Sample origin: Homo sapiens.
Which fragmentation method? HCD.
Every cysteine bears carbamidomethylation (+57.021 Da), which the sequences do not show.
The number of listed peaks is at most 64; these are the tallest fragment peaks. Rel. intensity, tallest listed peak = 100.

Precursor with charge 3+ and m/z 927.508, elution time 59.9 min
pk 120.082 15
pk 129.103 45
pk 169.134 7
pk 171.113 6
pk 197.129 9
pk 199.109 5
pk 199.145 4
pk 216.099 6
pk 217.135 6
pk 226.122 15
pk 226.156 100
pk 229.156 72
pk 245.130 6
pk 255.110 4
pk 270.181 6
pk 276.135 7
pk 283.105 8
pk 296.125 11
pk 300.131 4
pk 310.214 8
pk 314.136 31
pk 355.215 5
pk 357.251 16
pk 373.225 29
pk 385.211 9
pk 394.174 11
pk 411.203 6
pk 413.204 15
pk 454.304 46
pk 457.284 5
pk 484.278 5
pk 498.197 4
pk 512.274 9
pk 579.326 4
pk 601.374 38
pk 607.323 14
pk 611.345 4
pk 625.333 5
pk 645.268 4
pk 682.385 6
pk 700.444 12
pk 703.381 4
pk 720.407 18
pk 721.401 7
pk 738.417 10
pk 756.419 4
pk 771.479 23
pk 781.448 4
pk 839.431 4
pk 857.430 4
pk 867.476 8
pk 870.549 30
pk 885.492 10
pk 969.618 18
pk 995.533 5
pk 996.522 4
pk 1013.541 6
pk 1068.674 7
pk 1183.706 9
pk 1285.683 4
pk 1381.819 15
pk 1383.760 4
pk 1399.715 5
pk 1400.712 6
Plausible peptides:
- EGNKPVLFQGNTNPTDVVVAVFPKPL [confident, 99%]
Mods: none
Elemental formula: C128H202N32O37
Calculated mass: 2779.4909 Da
Share of listed intensity explained: 81%
Source protein: Neuropilin-1 (NRP1, O14786)
Location: 374-399
Species: Homo sapiens
Residues whose order the peaks leave open: E1-V6, G10-N13, P14-T15, D16-V17, P25-L26
Fragment assignments:
mz,ion
226.156,internal KP
229.156,y2
454.304,y4
601.374,y5
314.136,internal PTD
870.549,y8
373.225,internal FPK
771.479,y7
969.618,y9
720.407,b7-H2O
357.251,y3
1381.819,y13
413.204,internal PTDV
120.082,immonium F
607.323,b6-H2O
700.444,y6
296.125,internal PTD-H2O
885.492,b8
738.417,b7
512.274,internal PTDVV
197.129,internal PV
1183.706,y11
867.476,b8-H2O
310.214,internal PVL
283.105,b3-H2O
169.134,internal PV-CO
276.135,internal FQ
1013.541,b9
245.130,internal FP
171.113,internal VA
270.181,internal VVA
411.203,b4-H2O
217.135,internal FP-CO
1400.712,b13 M+1
216.099,internal NT
1399.715,b13
199.109,internal PT
625.333,b6
995.533,b9-H2O
457.284,internal PVLF
611.345,internal PTDVVV
300.131,internal QGN
199.145,internal VV
996.522,b9-NH3